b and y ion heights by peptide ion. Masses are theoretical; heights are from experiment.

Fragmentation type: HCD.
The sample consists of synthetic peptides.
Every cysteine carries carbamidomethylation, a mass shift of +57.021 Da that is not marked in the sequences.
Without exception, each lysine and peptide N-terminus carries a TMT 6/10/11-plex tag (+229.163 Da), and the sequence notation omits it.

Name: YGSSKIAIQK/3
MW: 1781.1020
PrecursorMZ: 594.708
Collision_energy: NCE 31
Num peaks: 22
376.276 33 y1
393.234 25 b1
450.255 5 b2
491.292 40 b5++
504.334 50 y2
537.287 6 b3
547.834 67 b6++
579.902 6 y6++
583.353 100 b7++
617.418 41 y3
623.418 11 y7++
624.319 4 b4
639.895 66 b8++
666.934 9 y8++
688.456 51 y4
695.445 77 y9++
703.924 37 b9++
801.540 19 y5
981.577 2 b5
1094.661 4 b6
1165.698 4 b7
1278.782 4 b8

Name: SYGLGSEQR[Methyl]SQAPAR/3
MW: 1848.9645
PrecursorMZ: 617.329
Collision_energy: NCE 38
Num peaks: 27
172.108 17 y3++
175.119 71 y1
317.202 17 b1
343.209 27 y3
400.230 5 y7++
414.246 23 y4
464.260 100 y8++
480.266 9 b2
537.287 31 b3
542.305 13 y5
572.297 3 y10++
600.808 9 y11++
611.325 33 b9++
629.337 41 y6
650.371 23 b4
654.841 4 b10++
657.350 3 y12++
685.860 18 y13++
707.393 25 b5
718.870 19 b11++
754.389 39 b12++
767.392 27 y14++
794.425 26 b6
802.915 9 b13++
838.434 32 b14++
923.467 39 b7
1051.526 5 b8

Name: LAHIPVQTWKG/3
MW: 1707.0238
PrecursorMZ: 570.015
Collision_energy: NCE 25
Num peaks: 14
276.179 14 b3++
332.721 29 b4++
381.247 14 b5++
430.781 29 b6++
433.297 29 y2
494.811 29 b7++
522.806 100 y7++
545.335 57 b8++
579.348 14 y8++
619.377 29 y3
664.434 100 b4
720.424 43 y4
848.483 29 y5
1044.604 14 y7

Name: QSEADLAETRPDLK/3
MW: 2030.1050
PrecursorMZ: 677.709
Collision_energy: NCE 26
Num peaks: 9
479.798 100 y6++
489.360 44 y2
636.380 100 y9++
665.844 22 b10++
701.440 33 y4
760.367 56 b5
771.883 89 b12++
837.449 33 y13++
1073.531 44 b8

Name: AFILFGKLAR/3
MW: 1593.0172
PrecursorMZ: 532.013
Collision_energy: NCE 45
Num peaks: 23
175.119 66 y1
246.156 7 y2
301.207 58 b1
358.753 1 y4++
359.240 6 y3
387.263 3 y5++
448.276 100 b2
460.798 5 y6++
517.340 9 y7++
561.360 75 b3
573.882 7 y8++
618.399 19 b7++
674.444 36 b4
674.941 3 b8++
710.460 5 b9++
716.498 2 y4
773.519 15 y5
821.512 8 b5
878.534 12 b6
920.588 24 y6
1033.672 25 y7
1146.756 9 y8
1293.824 3 y9

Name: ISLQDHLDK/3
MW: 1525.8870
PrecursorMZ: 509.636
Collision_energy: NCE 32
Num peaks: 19
343.254 8 b1
371.226 34 y4++
376.276 39 y1
428.740 10 y5++
430.286 10 b2
462.261 63 b6++
491.303 100 y2
492.769 2 y6++
518.803 11 b7++
543.370 18 b3
549.311 2 y7++
576.317 17 b8++
592.827 7 y8++
604.387 79 y3
671.429 18 b4
741.446 8 y4
786.456 93 b5
856.473 6 y5
923.515 6 b6

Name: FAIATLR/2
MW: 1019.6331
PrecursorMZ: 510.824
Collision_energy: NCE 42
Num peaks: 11
175.119 100 y1
288.203 8 y2
377.239 20 b1
389.251 3 y3
448.276 36 b2
460.288 5 y4
561.360 29 b3
573.372 4 y5
632.397 27 b4
644.409 10 y6
733.445 12 b5

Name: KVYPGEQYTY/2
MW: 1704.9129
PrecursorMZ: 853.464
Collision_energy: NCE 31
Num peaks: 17
182.081 3 y1
283.129 8 y2
446.192 1 y3
502.321 5 b5++
566.842 32 b6++
587.428 13 b1
630.871 100 b7++
686.497 15 b2
712.403 42 b8++
762.927 24 b9++
849.560 32 b3
857.368 9 y7
1003.634 4 b5
1020.431 2 y8
1132.677 16 b6
1260.735 12 b7
1423.799 4 b8

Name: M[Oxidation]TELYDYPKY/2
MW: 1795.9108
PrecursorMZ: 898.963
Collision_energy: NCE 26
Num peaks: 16
377.206 10 b1
478.253 4 b2
539.339 3 y2
607.296 9 b3
636.392 44 y3
720.380 10 b4
799.455 100 y4
808.426 26 b9++
883.443 7 b5
914.482 17 y5
998.470 53 b6
1077.545 16 y6
1161.534 13 b7
1190.630 11 y7
1319.672 11 y8
1420.720 13 y9

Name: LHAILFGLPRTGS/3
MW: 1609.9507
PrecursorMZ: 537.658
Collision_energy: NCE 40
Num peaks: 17
240.660 85 b2++
259.140 2 y5++
276.179 52 b3++
332.721 16 b4++
343.254 32 b1
389.263 3 b5++
420.220 2 y4
480.313 86 b2
517.273 42 y5
551.350 100 b3
630.357 8 y6
664.434 27 b4
687.378 54 y7
777.518 5 b5
834.447 56 y8
947.531 30 y9
1060.615 2 y10

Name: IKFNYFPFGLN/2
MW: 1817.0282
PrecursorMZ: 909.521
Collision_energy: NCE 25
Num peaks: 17
133.061 6 y1
246.145 2 y2
303.166 3 y3
343.254 3 b1
450.235 2 y4
547.287 69 y5
562.847 10 b5++
636.381 66 b6++
684.908 8 b7++
694.356 9 y6
700.512 3 b2
758.442 41 b8++
786.953 65 b9++
843.495 100 b10++
961.624 6 b4
1124.687 12 b5
1271.755 36 b6

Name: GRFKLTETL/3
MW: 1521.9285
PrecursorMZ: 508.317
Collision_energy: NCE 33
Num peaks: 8
132.102 68 y1
222.150 27 b2++
233.150 100 y2
474.313 16 b4++
581.379 11 b6++
645.900 49 b7++
696.424 35 b8++
1080.650 11 y7

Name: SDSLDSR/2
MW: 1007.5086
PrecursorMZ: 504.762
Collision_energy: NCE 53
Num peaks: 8
175.119 38 y1
262.151 100 y2
317.202 12 b1
377.178 3 y3
432.229 35 b2
490.262 1 y4
519.261 15 b3
577.294 6 y5